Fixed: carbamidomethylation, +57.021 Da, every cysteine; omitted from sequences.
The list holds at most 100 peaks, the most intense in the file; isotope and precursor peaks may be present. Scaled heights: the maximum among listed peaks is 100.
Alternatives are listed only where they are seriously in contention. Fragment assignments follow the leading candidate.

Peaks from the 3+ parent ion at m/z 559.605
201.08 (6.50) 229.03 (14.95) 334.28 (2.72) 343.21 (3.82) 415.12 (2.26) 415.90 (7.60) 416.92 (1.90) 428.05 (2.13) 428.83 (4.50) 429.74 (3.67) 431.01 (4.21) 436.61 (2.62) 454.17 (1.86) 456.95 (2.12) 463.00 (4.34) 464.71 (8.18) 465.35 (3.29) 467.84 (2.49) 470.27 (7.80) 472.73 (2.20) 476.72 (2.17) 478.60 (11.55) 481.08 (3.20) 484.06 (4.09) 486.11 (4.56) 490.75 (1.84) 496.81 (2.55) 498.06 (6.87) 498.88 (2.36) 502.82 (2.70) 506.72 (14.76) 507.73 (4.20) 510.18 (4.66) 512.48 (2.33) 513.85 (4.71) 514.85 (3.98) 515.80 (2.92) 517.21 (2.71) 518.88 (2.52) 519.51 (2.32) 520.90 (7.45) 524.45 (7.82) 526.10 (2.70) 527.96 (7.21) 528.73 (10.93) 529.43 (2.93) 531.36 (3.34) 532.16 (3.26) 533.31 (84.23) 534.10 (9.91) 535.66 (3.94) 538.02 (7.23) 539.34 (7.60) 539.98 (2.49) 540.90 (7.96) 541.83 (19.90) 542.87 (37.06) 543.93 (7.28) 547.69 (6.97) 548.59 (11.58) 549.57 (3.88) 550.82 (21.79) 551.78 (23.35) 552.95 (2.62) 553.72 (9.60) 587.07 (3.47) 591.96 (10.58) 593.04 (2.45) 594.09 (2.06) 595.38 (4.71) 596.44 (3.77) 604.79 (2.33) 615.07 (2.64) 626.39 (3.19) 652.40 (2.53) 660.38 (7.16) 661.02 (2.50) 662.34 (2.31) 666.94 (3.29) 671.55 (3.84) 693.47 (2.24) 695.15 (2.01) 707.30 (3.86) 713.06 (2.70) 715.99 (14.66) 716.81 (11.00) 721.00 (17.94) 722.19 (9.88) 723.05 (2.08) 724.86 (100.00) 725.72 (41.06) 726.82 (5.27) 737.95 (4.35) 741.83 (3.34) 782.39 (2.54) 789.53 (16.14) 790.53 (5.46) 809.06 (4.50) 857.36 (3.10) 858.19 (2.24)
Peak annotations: y12²⁺ = 724.86; b9²⁺ = 542.87; y6 = 721.00; y13²⁺ = 789.53; b2 = 229.03; b8²⁺ = 478.60; y5 = 591.96; p-H2O³⁺ = 553.72; y4 = 463.00; b5 = 615.07; y5 M+1 = 593.04
Potential peptides: {"VEEEQKNVEEQTSK": "99%"}
Modifications: none | Calculated monoisotopic mass: 1675.7901 Da | Cleavages seen: 6 of 13 | Order taken from the database: E3-Q5, K6-V8, Q11-K14

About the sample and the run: Cleaved with trypsin. The fragmentation method was CID. Expect fragment mass errors of up to 0.5 m/z.